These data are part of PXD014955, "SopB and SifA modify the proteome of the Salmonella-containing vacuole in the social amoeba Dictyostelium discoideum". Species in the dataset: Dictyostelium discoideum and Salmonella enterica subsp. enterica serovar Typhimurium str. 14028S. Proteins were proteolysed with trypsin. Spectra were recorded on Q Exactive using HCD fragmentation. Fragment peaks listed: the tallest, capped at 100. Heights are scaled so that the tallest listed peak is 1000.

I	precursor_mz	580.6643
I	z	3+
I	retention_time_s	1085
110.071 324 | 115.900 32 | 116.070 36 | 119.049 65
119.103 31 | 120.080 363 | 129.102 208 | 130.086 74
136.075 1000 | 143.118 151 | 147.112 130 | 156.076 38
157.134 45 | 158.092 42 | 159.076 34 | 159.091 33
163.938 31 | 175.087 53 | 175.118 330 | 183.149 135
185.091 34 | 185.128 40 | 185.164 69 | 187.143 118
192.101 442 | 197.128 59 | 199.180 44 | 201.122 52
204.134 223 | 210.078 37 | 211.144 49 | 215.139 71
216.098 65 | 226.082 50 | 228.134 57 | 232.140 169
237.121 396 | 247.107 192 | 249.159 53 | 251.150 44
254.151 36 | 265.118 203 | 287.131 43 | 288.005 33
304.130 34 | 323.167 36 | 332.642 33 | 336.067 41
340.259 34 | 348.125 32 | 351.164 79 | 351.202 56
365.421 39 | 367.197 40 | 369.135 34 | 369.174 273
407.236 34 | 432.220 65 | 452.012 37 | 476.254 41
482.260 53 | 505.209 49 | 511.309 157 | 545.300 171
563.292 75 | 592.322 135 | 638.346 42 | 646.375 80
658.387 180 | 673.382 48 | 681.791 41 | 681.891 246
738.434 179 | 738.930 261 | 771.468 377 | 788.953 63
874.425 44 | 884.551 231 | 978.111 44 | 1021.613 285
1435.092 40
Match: YTLANGVHIILLAEGR (prob. 99%)
Modifications: none
Monoisotopic mass: 1738.9730 Da
Share of listed intensity explained: 58%
Bonds covered: 12 of 15
From protein: Adenosylhomocysteinase (sahA, P10819)
Location: 327-342
Protein's organism: Dictyostelium discoideum
Residues whose order the peaks leave open: N5-V7, A13-E14
Peak labels: 110.071 is imm H | 136.075 is imm Y | 157.134 is LA-CO internal | 158.092 is y1-NH3 | 175.118 is y1 | 185.128 is LA internal | 187.143 is TL-CO internal | 197.128 is TL-H2O internal | 215.139 is TL internal | 232.140 is y2 | 237.121 is a2 | 247.107 is b2-H2O | 251.150 is HI internal | 265.118 is b2 | 340.259 is IIL internal | 407.236 is GVHI internal | 432.220 is y4 | 476.254 is b9-H2O++ | 511.309 is y9++ | 545.300 is y5 | 646.375 is y12++ | 658.387 is y6 | 673.382 is y13-NH3++ | 681.891 is y13++ | 738.434 is y14++ | 738.930 is y14++ M+1 | 771.468 is y7 | 788.953 is y15++ | 884.551 is y8 | 1021.613 is y9